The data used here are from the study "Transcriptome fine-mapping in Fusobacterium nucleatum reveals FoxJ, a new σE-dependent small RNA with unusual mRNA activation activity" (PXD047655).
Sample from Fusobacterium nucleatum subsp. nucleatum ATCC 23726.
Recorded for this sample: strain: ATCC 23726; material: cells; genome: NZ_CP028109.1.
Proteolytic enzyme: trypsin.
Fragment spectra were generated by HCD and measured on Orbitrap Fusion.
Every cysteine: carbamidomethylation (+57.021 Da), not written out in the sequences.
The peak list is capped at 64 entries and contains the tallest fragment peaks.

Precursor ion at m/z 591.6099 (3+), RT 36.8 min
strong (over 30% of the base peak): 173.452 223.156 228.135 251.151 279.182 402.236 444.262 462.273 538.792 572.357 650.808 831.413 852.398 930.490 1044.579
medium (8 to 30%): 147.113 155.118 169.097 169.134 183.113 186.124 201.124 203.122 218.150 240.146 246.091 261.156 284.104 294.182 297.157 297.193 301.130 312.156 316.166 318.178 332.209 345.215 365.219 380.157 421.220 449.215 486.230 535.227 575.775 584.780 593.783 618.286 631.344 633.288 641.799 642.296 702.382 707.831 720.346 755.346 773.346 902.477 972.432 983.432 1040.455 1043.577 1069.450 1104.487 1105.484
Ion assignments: y2 +KN 261.156; y3 +G 318.178; y7 618.286; y8 +H 755.346; y9 +P 852.398; y11 +DH 1104.487; y13^2 +PV 650.808; y14^2 +N 707.831; y15^2 +M 773.346; b3 +GAV 228.135; y5-H2O 486.230; y7-NH3^2 301.130; y10-NH3 972.432; y13-H2O^2 641.799; y13-NH3^2 642.296; int. PVD 312.156; int. PVDH 449.215; int. PHGGGE 535.227; y11 isotope 1105.484
Peptide call: GAVMNPVDHPHGGGEGKN
Probability correct: 0.99
Modifications: none; Elemental formula: C73H113N25O25S; Monoisotopic mass: 1771.8060 Da; Precursor mass error: +1.0 ppm; Backbone bonds with an ion: 9 of 17; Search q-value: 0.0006